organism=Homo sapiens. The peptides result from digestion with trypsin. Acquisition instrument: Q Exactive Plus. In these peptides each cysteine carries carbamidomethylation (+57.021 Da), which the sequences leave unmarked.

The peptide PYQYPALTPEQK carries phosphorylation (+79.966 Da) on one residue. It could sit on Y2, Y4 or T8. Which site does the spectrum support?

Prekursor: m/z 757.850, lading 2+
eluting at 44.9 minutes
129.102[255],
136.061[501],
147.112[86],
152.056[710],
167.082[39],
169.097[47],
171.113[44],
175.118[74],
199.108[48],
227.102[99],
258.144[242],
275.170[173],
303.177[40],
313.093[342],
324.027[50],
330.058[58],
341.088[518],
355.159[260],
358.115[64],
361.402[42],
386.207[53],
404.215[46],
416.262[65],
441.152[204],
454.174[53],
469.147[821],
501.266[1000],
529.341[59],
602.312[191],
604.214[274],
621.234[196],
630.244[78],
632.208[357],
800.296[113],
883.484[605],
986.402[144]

Compatible with b(2) at 341.088 and b(3) at 469.147: Y2. Not compatible: Y4. Agreement with b(2) at 341.088, b(3) at 469.147 and y(8) at 883.484 is found for Y2 but not for T8. The modification is located at Y2, i.e. PY[Phospho]QYPALTPEQK.

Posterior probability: 99%
Peak identities: y(1)-H2O (129.102); y(1) (147.112); internal-PA (169.097); internal-TP-CO (171.113); internal-TP (199.108); internal-PE (227.102); y(2)-NH3 (258.144); y(2) (275.170); a(2) (313.093); b(2) (341.088); internal-PEQ (355.159); y(3) (404.215); a(3) (441.152); b(3) (469.147); y(4) (501.266); y(5) (602.312); a(4) (604.214); b(4) (632.208); b(6) (800.296); y(8) (883.484)